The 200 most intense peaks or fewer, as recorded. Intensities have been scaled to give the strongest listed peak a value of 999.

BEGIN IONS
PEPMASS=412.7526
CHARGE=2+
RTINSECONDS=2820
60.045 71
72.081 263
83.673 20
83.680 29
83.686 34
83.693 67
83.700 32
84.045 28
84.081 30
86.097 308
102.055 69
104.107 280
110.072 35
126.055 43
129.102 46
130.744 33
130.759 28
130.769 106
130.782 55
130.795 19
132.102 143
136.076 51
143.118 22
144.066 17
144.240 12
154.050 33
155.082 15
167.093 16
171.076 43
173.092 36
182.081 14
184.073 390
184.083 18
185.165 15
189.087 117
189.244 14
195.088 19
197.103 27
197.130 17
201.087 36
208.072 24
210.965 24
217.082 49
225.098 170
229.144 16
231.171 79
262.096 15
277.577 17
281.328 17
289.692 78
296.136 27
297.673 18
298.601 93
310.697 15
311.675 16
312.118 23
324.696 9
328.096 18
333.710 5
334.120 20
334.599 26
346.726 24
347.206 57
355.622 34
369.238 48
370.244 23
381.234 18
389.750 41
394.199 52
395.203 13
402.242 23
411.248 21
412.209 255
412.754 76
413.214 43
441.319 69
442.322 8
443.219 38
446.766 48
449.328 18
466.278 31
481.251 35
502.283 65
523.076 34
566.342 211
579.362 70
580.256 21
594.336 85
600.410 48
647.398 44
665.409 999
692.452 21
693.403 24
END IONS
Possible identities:
1. SHAKGIVL: very strong, 99%
PTMs: none | Monoisotopic mass: 823.4916 Da | Precursor mass error: -1.1 ppm | Bond coverage: 6 of 7 | Species: Homo sapiens | Observed mass: 823.491 Da | Stretches of unproven order: K4-G5
Ions assigned: 60.045 [a1], 72.081 [imm. V], 84.081 [imm. K-NH3], 86.097 [imm. L/I], 110.072 [imm. H], 132.102 [y1], 197.103 [a2], 225.098 [b2], 231.171 [y2], 296.136 [b3], 297.673 [b6++], 347.206 [b7++], 369.238 [y7++], 370.244 [AKGI internal], 412.754 [precursor++], 481.251 [b5], 566.342 [a6], 594.336 [b6], 600.410 [y6], 665.409 [a7], 693.403 [b7]

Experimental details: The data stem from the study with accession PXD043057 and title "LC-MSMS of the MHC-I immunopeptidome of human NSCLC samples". Sample: Homo sapiens. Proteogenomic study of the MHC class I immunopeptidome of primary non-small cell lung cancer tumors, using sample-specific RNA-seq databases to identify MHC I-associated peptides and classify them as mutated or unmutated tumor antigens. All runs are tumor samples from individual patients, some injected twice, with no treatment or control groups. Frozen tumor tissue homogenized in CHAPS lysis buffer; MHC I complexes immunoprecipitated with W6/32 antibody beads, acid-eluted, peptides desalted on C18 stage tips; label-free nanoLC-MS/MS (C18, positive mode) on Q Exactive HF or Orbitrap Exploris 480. Experimental condition: material: lung tumor tissue; clinical group: non-small cell lung carcinoma; extract: MHC class I immunoprecipitation (W6/32), eluted peptides. These are peptides measured without any protease digest.